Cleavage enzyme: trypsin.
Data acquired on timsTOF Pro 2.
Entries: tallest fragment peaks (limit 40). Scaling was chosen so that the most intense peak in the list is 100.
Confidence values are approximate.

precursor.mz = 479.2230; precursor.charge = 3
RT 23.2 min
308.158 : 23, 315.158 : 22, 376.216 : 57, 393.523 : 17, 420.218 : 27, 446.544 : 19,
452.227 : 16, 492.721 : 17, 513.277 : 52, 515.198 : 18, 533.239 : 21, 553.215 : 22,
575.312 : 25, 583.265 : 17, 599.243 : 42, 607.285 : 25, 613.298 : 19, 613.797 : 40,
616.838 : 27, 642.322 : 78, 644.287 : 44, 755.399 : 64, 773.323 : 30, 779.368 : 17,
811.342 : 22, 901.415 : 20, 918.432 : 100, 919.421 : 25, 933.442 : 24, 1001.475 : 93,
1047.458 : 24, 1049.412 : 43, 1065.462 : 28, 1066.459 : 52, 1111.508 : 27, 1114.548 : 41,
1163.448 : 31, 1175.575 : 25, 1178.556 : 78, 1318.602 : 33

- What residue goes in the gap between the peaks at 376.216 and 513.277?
  The difference is 137.061, which corresponds to histidine (H), residue mass 137.059.

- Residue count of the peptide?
  11 amino acid residues.

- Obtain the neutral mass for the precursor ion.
  Taking the proton mass 1.00728 off the m/z and then multiplying by 3 gives 1434.647 Da.

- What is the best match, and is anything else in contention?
  - EQIM[Oxidation]M[Dioxidation]LEHTQK | 90%

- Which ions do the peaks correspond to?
  918.432: y_7+, 1001.475: y_8-CH4SO+, 642.322: y_5+, 1178.556: y_9+, 755.399: y_6+, 376.216: y_3+, 513.277: y_4+, 1114.548: y_9-CH4SO+, 1065.462: y_8+, 1047.458: y_8-H2O+, 533.239: y_8++, 901.415: y_7-NH3+, 393.523: y_9+++